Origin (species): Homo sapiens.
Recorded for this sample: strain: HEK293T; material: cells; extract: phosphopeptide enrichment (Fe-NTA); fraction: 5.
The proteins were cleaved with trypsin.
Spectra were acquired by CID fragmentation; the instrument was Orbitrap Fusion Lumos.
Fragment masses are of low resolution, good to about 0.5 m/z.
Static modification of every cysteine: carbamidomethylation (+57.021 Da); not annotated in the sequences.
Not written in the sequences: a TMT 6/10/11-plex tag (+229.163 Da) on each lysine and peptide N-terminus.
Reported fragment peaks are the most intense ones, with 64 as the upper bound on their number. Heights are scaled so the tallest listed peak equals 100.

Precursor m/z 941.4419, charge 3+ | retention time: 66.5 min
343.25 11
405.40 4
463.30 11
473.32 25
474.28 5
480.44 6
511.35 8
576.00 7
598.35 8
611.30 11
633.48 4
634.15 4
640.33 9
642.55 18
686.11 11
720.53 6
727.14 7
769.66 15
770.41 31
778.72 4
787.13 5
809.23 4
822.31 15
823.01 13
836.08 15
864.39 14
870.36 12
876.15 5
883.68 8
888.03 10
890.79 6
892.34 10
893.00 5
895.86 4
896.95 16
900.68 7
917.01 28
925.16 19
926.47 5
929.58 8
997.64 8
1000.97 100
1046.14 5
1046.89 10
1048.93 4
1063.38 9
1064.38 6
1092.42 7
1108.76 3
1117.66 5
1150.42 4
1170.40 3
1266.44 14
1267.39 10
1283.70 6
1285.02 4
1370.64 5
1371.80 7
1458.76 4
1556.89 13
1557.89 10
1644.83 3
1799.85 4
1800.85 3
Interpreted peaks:
770.41  y12^2
473.32  y2
642.55  b11^2
822.31  b15^2
1266.44  y9
1556.89  b14
343.25  b1
463.30  y6^2
686.11  b12^2
1557.89  b14+i
1267.39  y9+i
640.33  y3
598.35  b4
511.35  b3
900.68  b17-98^2
1092.42  y7
1283.70  b11
720.53  b13-18^2
926.47  b8
474.28  y2+i
1370.64  b12
633.48  b11-18^2
1799.85  b17-98
1800.85  b17-98+i
Assignment: LPASPSGSEDLSSVSSS[+79.9663]PTSS[+79.9663]PK
How sure: 0.85
Lower-ranked matches: LPASPSGSEDLSSVSS[+79.9663]SPTSS[+79.9663]PK, 0.05
The peaks do not settle the modification site.
Modified residues: phosphorylation on S17 and phosphorylation on S21; Molecular formula: C107[13C]8H192N26[15N]2O49P2; Theoretical neutral mass: 2821.3077 Da; Explained intensity: 37%; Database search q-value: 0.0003; From protein: KAT8 regulatory NSL complex subunit 3 (KANSL3, Q9P2N6); Location: 520-542; Order not shown by the fragments: P2-A3, P5-S8, E9-L11, S13-V14, P18-S20, P22-K23